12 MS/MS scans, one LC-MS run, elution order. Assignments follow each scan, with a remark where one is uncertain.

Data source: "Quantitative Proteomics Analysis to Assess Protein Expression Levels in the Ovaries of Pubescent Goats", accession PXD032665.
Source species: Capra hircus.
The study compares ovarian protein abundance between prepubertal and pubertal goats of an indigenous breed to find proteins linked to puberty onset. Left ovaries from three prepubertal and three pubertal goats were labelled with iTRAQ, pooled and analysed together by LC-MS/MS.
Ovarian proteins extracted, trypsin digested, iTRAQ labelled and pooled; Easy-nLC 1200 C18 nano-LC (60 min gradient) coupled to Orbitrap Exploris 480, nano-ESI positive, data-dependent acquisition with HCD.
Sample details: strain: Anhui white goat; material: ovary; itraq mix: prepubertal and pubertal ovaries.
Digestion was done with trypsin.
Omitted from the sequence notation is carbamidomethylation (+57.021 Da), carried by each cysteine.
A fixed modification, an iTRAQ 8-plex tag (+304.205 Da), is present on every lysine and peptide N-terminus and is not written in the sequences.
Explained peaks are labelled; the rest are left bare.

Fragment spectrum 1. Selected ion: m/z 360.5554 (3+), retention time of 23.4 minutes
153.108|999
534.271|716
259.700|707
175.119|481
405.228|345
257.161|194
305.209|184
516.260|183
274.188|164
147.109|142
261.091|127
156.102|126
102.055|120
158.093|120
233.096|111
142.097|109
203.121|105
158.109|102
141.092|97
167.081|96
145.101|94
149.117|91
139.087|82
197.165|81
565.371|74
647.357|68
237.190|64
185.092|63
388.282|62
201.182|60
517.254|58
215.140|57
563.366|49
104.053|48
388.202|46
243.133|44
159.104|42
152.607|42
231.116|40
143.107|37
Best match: not identified

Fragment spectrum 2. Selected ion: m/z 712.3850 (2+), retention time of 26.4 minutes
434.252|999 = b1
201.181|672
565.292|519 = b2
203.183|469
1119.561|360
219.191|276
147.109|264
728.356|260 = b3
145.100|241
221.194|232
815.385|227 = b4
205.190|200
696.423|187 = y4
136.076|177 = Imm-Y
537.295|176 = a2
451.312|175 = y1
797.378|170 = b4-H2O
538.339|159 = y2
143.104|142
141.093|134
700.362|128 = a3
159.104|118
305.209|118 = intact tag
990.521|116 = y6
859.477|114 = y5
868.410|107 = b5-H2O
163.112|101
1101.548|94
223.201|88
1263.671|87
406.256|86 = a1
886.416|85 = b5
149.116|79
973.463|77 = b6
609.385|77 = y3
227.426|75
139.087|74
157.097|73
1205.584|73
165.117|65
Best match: EMYSASK (90%)

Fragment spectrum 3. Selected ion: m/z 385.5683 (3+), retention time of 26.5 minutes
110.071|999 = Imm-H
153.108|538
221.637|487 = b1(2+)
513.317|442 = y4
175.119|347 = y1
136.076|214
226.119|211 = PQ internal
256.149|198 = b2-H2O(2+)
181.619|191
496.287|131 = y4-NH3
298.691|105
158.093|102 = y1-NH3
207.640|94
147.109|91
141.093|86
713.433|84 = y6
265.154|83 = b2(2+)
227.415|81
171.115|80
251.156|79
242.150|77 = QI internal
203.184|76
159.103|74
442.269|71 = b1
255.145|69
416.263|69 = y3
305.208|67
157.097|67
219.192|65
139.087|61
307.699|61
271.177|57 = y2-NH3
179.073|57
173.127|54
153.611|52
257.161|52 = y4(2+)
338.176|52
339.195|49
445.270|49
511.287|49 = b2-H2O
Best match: HSIPQIR (35%); else HSLPQLR (35%)

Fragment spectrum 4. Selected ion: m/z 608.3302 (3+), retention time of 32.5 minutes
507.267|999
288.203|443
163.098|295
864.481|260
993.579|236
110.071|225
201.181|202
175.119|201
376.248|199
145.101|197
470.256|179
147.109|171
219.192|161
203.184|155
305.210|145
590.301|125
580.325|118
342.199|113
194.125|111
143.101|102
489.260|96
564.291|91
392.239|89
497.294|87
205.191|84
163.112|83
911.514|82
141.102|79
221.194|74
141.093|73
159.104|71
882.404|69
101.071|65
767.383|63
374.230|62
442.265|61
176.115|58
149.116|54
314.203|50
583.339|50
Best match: not identified

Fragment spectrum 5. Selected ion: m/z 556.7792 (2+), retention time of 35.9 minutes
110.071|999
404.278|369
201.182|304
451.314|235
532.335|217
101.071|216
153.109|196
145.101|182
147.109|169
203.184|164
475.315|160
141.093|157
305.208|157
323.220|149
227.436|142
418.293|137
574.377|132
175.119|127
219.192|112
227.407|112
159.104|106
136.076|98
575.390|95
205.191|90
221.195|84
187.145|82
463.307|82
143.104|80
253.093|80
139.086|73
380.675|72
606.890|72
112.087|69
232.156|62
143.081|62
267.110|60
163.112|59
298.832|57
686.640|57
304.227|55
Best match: not identified

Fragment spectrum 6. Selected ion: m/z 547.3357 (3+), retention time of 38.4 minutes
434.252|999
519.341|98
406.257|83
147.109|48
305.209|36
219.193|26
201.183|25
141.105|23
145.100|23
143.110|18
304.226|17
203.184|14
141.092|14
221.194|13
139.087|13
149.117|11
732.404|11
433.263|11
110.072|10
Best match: unidentified

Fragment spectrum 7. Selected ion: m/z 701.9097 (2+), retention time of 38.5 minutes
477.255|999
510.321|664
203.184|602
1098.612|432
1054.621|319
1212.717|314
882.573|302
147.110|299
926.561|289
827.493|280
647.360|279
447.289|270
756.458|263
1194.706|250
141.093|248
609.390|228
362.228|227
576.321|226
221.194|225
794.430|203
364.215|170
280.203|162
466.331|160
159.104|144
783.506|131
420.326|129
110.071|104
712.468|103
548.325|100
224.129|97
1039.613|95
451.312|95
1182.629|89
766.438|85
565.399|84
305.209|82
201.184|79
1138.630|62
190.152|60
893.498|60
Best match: not identified

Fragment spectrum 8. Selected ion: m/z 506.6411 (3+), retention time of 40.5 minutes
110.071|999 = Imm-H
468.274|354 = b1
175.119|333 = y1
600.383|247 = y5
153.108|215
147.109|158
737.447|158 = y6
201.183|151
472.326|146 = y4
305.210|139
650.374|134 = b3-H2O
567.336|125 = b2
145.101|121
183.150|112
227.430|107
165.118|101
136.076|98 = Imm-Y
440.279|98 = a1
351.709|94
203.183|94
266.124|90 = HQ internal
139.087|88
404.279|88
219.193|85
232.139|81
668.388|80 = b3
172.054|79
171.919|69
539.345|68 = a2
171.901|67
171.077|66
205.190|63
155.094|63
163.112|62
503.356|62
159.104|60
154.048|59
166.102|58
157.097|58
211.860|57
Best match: YVTLHQALLR (90%)
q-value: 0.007
Source protein: RAN guanine nucleotide release factor (RANGRF, A0A8C2S8L8)

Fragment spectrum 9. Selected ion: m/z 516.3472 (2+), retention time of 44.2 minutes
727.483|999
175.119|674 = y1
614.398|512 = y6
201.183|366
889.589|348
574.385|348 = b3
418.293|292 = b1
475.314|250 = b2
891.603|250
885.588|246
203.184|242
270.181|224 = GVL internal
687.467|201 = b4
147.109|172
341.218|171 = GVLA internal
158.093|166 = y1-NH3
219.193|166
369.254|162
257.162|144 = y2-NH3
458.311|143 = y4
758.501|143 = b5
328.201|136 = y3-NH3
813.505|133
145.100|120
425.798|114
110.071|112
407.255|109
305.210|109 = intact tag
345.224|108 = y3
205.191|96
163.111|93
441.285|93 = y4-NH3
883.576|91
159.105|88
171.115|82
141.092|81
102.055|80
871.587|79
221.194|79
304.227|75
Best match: LGVLAVR (90%)
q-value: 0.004
Source protein: Tenascin XB (A0A8C2S995)

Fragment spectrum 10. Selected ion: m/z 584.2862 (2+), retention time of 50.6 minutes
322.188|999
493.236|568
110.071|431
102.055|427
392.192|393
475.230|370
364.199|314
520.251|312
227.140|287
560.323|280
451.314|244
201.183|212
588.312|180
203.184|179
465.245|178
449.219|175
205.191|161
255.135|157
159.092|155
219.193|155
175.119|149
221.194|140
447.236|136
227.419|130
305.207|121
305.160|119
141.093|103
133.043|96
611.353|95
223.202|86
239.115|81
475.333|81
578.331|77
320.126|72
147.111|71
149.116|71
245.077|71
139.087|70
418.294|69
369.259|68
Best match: unassigned

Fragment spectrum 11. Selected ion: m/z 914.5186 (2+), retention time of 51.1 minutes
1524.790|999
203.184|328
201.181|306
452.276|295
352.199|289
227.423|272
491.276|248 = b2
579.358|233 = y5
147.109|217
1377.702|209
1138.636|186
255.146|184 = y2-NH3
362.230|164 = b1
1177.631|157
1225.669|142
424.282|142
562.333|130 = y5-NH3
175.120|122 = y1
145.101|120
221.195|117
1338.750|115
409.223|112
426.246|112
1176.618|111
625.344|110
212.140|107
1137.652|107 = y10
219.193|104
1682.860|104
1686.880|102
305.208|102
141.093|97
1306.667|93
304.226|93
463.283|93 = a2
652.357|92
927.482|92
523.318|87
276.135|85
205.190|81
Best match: GELSPSFLNPPLPR (80%)
Likely co-fragmented peptide: FAEFQYLQAGPPR, charge 2, m/z 914.49; its peaks: 426.246 is y4, 523.318 is b2, 625.344 is y6, 652.357 is b3, 927.482 is b5, 1176.618 is y10

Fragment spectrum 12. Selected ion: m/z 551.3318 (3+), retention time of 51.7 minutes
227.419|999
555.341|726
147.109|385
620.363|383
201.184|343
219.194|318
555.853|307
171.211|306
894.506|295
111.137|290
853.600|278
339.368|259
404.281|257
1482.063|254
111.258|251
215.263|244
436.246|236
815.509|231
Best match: unidentified